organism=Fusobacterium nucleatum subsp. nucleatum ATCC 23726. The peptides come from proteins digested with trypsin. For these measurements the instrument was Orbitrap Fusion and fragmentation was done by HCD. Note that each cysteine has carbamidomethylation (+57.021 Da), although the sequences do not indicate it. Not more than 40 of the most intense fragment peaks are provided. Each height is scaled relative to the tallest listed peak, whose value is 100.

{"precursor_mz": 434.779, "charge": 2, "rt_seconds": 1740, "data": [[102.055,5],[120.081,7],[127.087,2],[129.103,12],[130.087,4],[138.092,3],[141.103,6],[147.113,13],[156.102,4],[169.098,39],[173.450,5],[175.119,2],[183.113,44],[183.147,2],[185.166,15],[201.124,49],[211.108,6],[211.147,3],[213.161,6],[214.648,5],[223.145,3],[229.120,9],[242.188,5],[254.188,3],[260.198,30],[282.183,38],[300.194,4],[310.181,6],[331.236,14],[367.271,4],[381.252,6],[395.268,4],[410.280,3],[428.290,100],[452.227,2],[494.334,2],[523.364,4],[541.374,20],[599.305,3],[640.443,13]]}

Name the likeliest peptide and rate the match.
EVVLPALK, 99%

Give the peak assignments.
- a1, 102.055
- y1-H2O, 129.103
- y1-NH3, 130.087
- internal-PA-CO, 141.103
- y1, 147.113
- internal-PA, 169.098
- internal-VL-CO, 185.166
- a2, 201.124
- b2-H2O, 211.108
- internal-LP, 211.147
- internal-VL, 213.161
- y4²⁺, 214.648
- b2, 229.120
- y2-H2O, 242.188
- y2, 260.198
- internal-LPA, 282.183
- a3, 300.194
- b3-H2O, 310.181
- y3, 331.236
- internal-VLPA, 381.252
- internal-LPAL, 395.268
- y4-H2O, 410.280
- y4, 428.290
- y5, 541.374
- y6, 640.443